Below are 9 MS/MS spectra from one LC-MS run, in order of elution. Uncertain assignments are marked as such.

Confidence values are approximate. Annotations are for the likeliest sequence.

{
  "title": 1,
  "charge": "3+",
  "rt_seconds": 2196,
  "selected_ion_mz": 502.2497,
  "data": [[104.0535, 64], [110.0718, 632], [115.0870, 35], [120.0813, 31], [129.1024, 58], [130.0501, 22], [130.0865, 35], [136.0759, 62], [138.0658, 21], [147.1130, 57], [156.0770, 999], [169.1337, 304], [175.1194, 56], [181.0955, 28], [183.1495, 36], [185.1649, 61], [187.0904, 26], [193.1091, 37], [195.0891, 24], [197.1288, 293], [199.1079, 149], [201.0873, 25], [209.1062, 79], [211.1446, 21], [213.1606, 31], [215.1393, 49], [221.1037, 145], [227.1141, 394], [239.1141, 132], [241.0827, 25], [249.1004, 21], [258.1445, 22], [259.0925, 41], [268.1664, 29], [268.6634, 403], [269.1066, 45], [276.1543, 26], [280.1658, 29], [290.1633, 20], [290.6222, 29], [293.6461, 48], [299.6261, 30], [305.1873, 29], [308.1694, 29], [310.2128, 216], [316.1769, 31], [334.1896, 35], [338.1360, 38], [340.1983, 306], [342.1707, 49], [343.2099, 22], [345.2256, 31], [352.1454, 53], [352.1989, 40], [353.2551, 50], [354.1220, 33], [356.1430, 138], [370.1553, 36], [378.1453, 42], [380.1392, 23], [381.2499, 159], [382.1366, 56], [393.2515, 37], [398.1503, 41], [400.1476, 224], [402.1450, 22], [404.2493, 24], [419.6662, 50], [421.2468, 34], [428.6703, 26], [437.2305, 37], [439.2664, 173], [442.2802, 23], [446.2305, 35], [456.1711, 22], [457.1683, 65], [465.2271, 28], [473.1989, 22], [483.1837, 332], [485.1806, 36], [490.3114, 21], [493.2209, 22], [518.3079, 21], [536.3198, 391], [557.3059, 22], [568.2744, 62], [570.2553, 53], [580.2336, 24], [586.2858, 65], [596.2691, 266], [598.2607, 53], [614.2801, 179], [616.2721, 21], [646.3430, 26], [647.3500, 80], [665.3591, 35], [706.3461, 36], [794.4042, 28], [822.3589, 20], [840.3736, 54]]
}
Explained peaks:
156.08	y1 +H
227.11	y2 +A
340.20	y3 +L
439.27	y4 +V
536.32	y5 +P
268.66	y5++
665.36	y6 +E
794.40	y7 +E
446.23	y8++ +P
400.15	b3 +MMH
614.28	b5 +TI
840.37	b7 +PE
138.07	y1-H2O
647.35	y6-H2O
437.23	y8-H2O++
382.14	b3-H2O
483.18	b4-H2O
596.27	b5-H2O
822.36	b7-H2O
586.29	a5
169.13	internal PV-CO
183.15	internal IP-CO
185.16	internal VL-CO
197.13	internal PV
211.14	internal IP
213.16	internal VL
215.14	internal TI
221.10	internal HT-H2O
239.11	internal HT
241.08	internal EE-H2O
259.09	internal EE
269.11	internal MH
310.21	internal PVL
334.19	internal HTI-H2O
338.14	internal PEE-H2O
352.15	internal MHT-H2O
352.20	internal HTI
356.14	internal PEE
370.16	internal MHT
381.25	internal PVLA
104.05	imm. M
110.07	imm. H
Likeliest peptide: MMHTIPEEPVLAH, probability 0.99
Modified residues: none
Error: +3.9 ppm
Bond coverage: 9 of 12

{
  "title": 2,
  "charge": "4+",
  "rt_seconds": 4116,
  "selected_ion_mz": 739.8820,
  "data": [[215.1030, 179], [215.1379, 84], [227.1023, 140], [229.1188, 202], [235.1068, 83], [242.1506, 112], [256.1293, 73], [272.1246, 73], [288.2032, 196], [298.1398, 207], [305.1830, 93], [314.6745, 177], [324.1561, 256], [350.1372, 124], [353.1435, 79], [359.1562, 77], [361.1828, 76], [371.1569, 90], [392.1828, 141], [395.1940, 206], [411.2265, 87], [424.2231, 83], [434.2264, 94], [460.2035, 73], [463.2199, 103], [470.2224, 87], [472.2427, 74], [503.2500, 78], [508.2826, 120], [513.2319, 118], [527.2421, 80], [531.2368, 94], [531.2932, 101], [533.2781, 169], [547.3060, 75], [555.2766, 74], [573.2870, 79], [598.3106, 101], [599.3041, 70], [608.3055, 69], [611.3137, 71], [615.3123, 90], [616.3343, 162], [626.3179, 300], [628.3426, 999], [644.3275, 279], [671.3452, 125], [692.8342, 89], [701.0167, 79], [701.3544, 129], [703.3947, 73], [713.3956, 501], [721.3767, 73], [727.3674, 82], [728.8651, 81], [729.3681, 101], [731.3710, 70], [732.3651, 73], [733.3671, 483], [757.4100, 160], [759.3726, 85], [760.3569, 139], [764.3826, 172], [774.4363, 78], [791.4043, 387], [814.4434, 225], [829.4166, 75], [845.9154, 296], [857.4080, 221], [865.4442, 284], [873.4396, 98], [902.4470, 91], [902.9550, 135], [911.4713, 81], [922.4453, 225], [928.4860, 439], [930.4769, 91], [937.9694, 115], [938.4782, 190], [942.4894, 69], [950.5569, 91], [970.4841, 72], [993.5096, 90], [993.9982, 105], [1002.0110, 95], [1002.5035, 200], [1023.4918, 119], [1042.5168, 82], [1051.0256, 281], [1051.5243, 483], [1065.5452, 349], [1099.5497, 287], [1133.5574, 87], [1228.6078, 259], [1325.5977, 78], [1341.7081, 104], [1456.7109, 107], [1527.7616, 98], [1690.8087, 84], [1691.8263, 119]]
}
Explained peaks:
288.20	y2 +IR
616.33	y5 +AQE
713.40	y6 +P
814.44	y7 +T
928.49	y8 +N
1065.55	y9 +H
533.28	y9++
1228.61	y10 +Y
1341.71	y11 +I
671.35	y11++
1456.71	y12 +D
728.87	y12++
1527.76	y13 +A
764.38	y13++
1690.81	y14 +Y
845.92	y14++
902.45	y15++ +L
937.97	y16++ +A
1002.50	y17++ +E
1051.03	y18++ +P
701.02	y18+++
1099.55	y19++ +P
733.37	y19+++
644.33	b7
757.41	b8 +L
911.47	y8-NH3
1042.52	y18-NH3++
470.22	b5-H2O
527.24	b6-H2O
626.32	b7-H2O
227.10	internal PE
229.12	internal DI
235.11	internal YA
272.12	internal DGV
298.14	internal PEA
324.16	internal PPE
350.14	internal YAD
359.16	internal SDGV
392.18	internal DIY
395.19	internal PPEA
411.23	internal PEAL
463.22	internal LYAD
701.35	y18+++ 13C
729.37	y12++ 13C
902.96	y15++ 13C
938.48	y16++ 13C
1051.52	y18++ 13C
1691.83	y14 13C
Likeliest peptide: IATSDGVLPPEALYADIYHNTPAQEIR isolated at M+2, probability 0.99
Modified residues: none
Bond coverage: 17 of 26

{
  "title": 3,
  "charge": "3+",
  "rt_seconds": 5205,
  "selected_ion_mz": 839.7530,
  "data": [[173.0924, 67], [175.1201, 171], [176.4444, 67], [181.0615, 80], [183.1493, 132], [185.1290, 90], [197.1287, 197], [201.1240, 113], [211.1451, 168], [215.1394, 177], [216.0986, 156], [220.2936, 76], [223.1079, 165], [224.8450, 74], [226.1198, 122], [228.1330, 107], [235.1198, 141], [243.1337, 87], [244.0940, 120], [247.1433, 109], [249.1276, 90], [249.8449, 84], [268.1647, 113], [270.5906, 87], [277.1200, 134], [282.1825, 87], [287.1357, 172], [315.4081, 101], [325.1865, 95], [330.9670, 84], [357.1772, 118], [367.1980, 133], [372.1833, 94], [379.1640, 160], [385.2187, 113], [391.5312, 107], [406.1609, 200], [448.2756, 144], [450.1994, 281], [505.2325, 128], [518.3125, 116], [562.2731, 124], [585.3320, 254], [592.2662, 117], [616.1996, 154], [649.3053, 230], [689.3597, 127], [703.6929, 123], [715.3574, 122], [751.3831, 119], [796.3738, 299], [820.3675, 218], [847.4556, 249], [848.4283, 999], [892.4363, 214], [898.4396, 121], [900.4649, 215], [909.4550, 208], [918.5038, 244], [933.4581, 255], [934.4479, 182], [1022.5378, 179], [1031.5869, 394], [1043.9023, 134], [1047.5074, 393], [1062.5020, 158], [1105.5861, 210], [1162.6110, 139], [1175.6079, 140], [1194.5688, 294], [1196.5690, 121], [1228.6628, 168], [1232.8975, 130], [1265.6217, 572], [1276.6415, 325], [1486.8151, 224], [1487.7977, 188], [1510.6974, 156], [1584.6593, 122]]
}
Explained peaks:
448.28	y4
585.33	y5 +H
1047.51	y9
1194.57	y10 +F
1265.62	y11 +A
892.44	y15++
379.16	b3 +YSQ
450.20	b4 +A
933.46	y16-NH3++
223.11	a2
Likeliest peptide: YSQAIAVFEEIAFFEADHSTLK isolated at M+1, probability 0.90
Modified residues: none
Bond coverage: 8 of 21

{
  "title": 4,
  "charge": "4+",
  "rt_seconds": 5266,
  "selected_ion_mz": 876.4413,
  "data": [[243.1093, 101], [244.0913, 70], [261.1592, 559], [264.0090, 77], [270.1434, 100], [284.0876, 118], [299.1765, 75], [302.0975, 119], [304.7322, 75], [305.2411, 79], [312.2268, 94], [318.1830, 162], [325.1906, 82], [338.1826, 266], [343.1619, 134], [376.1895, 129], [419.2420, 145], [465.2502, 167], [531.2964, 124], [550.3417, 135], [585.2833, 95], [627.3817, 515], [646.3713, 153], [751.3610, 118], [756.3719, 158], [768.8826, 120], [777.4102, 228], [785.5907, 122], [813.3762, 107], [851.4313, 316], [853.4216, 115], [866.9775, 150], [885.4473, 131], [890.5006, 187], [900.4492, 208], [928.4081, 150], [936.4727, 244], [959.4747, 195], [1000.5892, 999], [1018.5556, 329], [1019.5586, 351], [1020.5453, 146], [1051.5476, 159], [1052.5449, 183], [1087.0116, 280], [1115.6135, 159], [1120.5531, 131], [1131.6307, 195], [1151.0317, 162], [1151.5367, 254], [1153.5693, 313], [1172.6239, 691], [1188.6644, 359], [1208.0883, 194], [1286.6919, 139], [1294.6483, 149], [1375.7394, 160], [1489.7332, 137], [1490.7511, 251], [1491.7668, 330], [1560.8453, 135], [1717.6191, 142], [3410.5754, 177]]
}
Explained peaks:
531.30	y4
959.47	y8
1153.57	y10 +GH
900.45	y16++
1151.03	y21++
1151.54	y21++ 13C
Likeliest peptide: ATGATLTVSLATLEGDEAFDASLLGHADEIVQER isolated at M+2, probability 0.60

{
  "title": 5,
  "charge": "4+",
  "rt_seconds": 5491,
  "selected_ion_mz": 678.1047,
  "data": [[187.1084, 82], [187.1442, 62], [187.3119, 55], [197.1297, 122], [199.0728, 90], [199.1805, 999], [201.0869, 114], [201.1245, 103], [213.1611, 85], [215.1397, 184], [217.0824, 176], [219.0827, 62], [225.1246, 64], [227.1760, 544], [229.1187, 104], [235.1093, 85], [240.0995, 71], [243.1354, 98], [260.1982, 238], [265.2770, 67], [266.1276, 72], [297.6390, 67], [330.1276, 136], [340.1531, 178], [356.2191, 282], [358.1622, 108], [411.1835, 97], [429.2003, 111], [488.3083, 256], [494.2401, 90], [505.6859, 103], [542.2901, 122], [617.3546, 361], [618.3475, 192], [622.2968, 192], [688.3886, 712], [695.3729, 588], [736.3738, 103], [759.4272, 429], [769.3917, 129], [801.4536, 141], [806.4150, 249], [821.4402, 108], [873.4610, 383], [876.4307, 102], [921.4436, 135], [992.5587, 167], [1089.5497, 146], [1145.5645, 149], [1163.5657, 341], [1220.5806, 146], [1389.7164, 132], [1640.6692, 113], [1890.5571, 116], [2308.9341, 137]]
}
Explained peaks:
260.20	y2 +LK
488.31	y4 +EV
617.35	y5 +E
688.39	y6 +A
759.43	y7 +A
873.46	y8 +N
1089.55	y10 +SE
1220.58	y11 +M
227.18	b2 +LI
356.22	b3 +E
695.37	b12++
199.18	a2
199.07	internal SE-H2O
201.09	internal AE
201.12	internal LD-CO
213.16	internal VL
215.14	internal IE-CO
217.08	internal SE
225.12	internal IE-H2O
229.12	internal LD
243.14	internal IE
266.13	internal QH
330.13	internal AEE
340.15	internal ELD-H2O
358.16	internal ELD
429.20	internal ELDA
494.24	internal HQLD
Likeliest peptide: LIELDAIQHQLDVMSENAAEEVLK isolated at M+1, probability 0.90
Modified residues: none
Bond coverage: 11 of 23

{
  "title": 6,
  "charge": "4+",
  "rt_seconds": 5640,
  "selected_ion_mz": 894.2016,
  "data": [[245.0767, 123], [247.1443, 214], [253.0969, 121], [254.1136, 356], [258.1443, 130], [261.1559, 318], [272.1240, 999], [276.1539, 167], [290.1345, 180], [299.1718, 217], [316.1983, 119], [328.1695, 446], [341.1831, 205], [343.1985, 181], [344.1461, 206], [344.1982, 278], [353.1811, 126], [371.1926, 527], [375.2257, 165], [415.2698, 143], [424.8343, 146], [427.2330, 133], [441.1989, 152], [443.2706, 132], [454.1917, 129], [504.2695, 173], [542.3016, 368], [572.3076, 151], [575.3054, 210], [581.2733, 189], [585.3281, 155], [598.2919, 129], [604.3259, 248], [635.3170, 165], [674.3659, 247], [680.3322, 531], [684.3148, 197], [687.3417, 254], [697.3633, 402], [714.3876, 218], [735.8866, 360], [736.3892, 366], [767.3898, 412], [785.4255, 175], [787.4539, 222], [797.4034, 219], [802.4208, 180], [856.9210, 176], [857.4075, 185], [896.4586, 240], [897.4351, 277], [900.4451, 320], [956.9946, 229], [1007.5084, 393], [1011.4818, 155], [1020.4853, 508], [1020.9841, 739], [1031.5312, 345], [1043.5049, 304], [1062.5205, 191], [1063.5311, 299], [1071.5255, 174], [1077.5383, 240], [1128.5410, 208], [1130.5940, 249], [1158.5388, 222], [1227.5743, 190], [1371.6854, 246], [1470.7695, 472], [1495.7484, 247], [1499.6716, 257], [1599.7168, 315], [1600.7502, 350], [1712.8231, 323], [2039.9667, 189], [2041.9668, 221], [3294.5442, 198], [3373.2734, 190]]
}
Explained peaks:
276.15	y2 +EK
375.23	y3 +V
504.27	y4 +E
575.31	y5 +A
674.37	y6 +V
787.45	y7 +I
1031.53	y9 +ED
1130.59	y10 +V
1470.77	y13 +PDK
735.89	y13++
785.43	y14++ +V
900.45	y16++ +DD
956.99	y17++ +L
1007.51	y18++ +T
1071.53	y19++ +Q
1371.69	y24++
290.13	b3 +TST
585.33	b6 +VPV
258.14	y2-H2O
1062.52	y19-H2O++
272.12	b3-H2O
371.19	b4-H2O
714.39	b7-H2O
341.18	internal PDK
343.20	internal QTL
344.15	internal VED
344.20	internal PVF
572.31	internal PVFVE
736.39	y13++ 13C
Likeliest peptide: TSTVPVFVEDLNEQTLDDVPDKVEDIVAEVEK isolated at M+1, probability 0.90 or TSTVPVFVEDLN(+0.98)EQTLDDVPDKVEDIVAEVEK, probability 0.05
Modified residues: none
Bond coverage: 17 of 31

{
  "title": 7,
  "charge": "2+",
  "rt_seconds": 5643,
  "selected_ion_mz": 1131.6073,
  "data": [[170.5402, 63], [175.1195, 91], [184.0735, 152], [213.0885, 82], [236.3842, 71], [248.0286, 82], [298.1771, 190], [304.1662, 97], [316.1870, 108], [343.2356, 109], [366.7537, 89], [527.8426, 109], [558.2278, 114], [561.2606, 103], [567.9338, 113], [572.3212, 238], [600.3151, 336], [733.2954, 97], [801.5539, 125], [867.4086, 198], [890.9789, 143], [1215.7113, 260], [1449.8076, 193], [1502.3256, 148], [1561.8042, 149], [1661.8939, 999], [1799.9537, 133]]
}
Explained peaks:
175.12	y1 +R
1215.71	y10
1449.81	y12 +YA
1661.89	y14 +PD
316.19	b3 +TTL
600.32	b5 +FH
890.98	y15-H2O++
298.18	b3-H2O
572.32	a5
213.09	internal PD
Likeliest peptide: TTLFHPDYAPLVELLQTFR isolated at M+1, probability 0.90
Modified residues: none
Bond coverage: 5 of 18

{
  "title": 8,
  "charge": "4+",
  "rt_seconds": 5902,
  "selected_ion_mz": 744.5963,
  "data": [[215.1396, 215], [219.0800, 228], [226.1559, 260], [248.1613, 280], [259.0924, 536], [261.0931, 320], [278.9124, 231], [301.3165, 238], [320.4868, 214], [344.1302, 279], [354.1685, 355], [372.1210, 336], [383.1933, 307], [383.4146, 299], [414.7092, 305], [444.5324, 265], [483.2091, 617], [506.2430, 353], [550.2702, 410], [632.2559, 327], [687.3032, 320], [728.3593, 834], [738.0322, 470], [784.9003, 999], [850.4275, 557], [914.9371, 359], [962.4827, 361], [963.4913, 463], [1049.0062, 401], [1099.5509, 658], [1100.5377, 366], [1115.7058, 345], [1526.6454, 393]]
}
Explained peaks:
248.16	y2 +TK
506.24	y4 +EE
962.48	y9
1099.55	y10 +H
550.27	y10++
728.36	y14++
784.90	y15++ +I
850.43	y16++ +M
914.94	y17++ +E
632.26	b5
1049.01	y20-NH3++
354.17	b3-H2O
483.21	b4-H2O
215.14	a2
259.09	internal EE
261.09	internal EM
383.19	internal PGVE
963.49	y9 13C
Likeliest peptide: ELEEMMPGVEEMIADAVHSAAQVEETK isolated at M+2, probability 0.90
Modified residues: none
Bond coverage: 9 of 26

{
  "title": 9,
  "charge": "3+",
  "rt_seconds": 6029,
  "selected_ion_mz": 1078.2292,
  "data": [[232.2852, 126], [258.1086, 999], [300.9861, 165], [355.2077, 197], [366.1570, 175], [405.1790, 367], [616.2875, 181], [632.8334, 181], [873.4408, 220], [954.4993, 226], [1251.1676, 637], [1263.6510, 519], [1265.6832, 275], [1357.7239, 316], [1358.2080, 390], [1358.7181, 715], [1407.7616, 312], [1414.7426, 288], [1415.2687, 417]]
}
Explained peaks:
355.21	y3 +HAK
954.50	y8
1251.17	y23++
1357.72	y25++ +NV
258.11	b3 +DAA
405.18	b4 +F
1263.65	y11-NH3
366.16	internal NHN
Likeliest peptide: DAAFLNVGSLELAANHNITQVVDILEEHAK isolated at M+1, probability 0.45 or DAAFLN(+0.98)VGSLELAANHNITQVVDILEEHAK, probability 0.10

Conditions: For digestion, trypsin was used. Frag. method: HCD.